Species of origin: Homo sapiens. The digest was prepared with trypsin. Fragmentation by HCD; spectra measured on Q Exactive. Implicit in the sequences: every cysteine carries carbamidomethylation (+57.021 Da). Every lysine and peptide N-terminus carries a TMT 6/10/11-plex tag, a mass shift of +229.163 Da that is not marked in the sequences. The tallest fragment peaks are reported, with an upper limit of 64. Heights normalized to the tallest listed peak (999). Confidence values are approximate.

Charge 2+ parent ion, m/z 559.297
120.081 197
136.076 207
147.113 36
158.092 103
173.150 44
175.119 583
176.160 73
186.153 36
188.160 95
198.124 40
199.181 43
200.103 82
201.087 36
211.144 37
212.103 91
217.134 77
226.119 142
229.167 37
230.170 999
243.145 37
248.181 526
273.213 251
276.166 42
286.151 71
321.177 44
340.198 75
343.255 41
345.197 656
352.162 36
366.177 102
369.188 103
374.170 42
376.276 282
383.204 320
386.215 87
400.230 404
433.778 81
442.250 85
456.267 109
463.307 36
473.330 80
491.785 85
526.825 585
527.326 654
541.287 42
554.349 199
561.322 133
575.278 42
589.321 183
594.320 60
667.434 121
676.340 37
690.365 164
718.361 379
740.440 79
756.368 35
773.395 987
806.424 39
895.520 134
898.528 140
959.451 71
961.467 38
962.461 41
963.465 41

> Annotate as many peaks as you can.
175.119 = y1, 400.230 = y3, 676.340 = y5, 773.395 = y6, 345.197 = b1, 442.250 = b2, 589.321 = b3, 718.361 = b4, 158.092 = y1-NH3, 286.151 = y2-NH3, 383.204 = y3-NH3, 756.368 = y6-NH3, 561.322 = a3, 690.365 = a4, 374.170 = int. PFE, 120.081 = immonium F, 230.170 = cleaved tag

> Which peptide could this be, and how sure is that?
DPFEPQR [high]